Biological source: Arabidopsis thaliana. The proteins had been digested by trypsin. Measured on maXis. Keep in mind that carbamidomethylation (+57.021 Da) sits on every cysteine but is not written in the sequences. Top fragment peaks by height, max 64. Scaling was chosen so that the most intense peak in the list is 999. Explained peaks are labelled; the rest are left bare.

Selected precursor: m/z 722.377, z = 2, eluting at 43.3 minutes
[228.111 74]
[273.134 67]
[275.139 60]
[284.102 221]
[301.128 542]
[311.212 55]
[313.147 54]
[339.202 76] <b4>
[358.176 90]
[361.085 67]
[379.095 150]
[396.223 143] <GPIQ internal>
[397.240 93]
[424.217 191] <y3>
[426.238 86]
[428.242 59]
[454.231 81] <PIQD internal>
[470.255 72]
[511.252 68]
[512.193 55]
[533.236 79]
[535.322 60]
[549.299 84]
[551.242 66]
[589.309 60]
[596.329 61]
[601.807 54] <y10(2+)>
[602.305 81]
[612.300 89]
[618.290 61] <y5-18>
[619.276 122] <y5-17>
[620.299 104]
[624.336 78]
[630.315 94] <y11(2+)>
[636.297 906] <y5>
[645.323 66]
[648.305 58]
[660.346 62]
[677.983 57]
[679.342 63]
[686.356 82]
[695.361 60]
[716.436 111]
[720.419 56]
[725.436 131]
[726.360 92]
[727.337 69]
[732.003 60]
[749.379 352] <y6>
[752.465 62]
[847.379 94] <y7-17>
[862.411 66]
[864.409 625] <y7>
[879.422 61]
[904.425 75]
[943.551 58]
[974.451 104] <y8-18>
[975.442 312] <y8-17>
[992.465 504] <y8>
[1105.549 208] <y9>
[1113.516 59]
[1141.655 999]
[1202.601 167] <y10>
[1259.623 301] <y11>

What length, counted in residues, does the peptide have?
Residue count: 13.

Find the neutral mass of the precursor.
Multiplying (m/z − 1.00728) by 2 gives a neutral mass of 1442.739 Da.

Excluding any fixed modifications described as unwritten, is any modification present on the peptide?
No modification to report.

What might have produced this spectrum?
AIGPIQDLPDYNK
ID confidence: very high, 99%

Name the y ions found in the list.
y3, y5, y6, y7, y8, y9, y10 and y11.

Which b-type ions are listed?
b4.

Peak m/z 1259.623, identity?
The signal at m/z 1259.623 is annotated y11: the last 11 residues (GPIQDLPDYNK), charge 1+.